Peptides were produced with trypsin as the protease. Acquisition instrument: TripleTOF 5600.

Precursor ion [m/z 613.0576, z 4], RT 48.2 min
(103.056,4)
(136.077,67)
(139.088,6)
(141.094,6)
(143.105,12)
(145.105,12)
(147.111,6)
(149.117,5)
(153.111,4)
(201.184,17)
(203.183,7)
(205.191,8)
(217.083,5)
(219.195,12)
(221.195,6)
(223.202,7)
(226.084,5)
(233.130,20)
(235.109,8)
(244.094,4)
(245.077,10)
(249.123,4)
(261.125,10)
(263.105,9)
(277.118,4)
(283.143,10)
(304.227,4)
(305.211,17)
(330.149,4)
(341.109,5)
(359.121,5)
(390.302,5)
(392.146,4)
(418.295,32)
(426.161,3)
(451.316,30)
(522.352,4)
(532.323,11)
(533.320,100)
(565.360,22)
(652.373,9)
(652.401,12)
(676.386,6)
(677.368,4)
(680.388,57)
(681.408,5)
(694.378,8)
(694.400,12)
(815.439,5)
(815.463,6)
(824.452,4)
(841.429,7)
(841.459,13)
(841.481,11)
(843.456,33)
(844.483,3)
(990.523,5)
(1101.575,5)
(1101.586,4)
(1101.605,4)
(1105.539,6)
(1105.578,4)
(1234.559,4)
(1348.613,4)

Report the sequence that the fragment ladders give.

For the precursor at m/z 613.0576 in charge state 4+, the neutral mass is 2448.201 Da.

Starting from water plus a proton (19.018), the y series reads from the C-terminus:
y1 451.316: +432.298 = K(+304.21)
y2 565.360: +114.044 = N
y3 694.400: +129.040 = E
y? 1101.586: +407.186 = residues not identified by this step
Subtracting the last y ion from MH+: 1347.62 = residues not identified by this step

With a proton (1.007) as the starting point, the b ladder from the N-terminus reads:
b1 418.295: +417.288 = L/I with the terminal +304.21
b2 533.320: +115.025 = D
b3 680.388: +147.068 = F
b4 843.456: +163.068 = Y
b5 990.523: +147.067 = F
b6 1105.539: +115.016 = D
b8 1348.613: +243.074 = a gap that fits D + Q, or E + N (order open)

Result: (+304.21)-LDFYFD[gap 243.074][gap 407.186]ENK(+304.21), incomplete where a mass is shown. Each L may be isoleucine.

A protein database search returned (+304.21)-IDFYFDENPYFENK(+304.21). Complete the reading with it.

The gap of 243.074 is EN, calculated 243.086.
The gap of 407.186 is PYF, calculated 407.185.
Whole peptide: calculated 2448.210 Da, measured 2448.201.

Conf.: confident, 99%
Marked peaks:
136.077,Imm-Y
217.083,internal-DE-CO
244.094,internal-EN
245.077,internal-DE
249.123,internal-FE-CO
261.125,internal-PY
277.118,internal-FE
305.211,cleaved tag
341.109,internal-DEN-H2O
359.121,internal-DEN
390.302,a1
392.146,internal-FDE
418.295,b1
426.161,internal-DFY
451.316,y1
533.320,b2
565.360,y2
652.401,a3
676.386,y3-H2O
677.368,y3-NH3
680.388,b3
694.400,y3
824.452,y4-NH3
843.456,b4
990.523,b5
1101.586,y6
1105.539,b6
1348.613,b8